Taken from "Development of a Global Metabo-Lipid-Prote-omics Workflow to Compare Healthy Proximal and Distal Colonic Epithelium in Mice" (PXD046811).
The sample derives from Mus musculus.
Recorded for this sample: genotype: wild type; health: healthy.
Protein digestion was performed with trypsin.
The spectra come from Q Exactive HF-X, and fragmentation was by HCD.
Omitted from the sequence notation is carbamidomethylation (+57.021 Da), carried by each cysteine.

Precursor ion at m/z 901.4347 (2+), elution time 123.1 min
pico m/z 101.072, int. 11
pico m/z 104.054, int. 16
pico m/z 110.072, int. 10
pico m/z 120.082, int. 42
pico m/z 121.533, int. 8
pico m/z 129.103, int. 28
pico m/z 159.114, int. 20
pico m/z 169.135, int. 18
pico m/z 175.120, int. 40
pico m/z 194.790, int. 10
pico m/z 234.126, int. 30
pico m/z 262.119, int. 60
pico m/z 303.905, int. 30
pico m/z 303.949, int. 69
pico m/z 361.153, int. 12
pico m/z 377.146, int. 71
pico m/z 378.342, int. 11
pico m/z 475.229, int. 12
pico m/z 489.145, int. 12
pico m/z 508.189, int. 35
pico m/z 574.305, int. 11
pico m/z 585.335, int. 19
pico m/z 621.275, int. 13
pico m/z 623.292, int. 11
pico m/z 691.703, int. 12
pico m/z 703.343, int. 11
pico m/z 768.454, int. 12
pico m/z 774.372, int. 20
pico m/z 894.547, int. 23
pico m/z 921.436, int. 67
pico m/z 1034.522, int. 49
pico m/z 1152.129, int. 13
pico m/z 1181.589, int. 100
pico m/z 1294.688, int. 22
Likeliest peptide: NFDMIFIFAEVNADR
Confidence: near certain
Error: +2.4 ppm
Intensity explained: 65%
Backbone bonds with an ion: 11 of 14
Protein: Protein-glutamine gamma-glutamyltransferase E (Tgm3, Q08189)
Neutral mass: 1800.855 Da
Order taken from the database: N1-F2, N12-D14
Ion assignments: {"104.054": "immonium M", "120.082": "immonium F", "175.120": "y1", "234.126": "a2", "262.119": "b2", "377.146": "b3", "475.229": "y4", "508.189": "b4", "574.305": "y5", "621.275": "b5", "703.343": "y6", "774.372": "y7", "921.436": "y8", "1034.522": "y9", "1181.589": "y10", "1294.688": "y11"}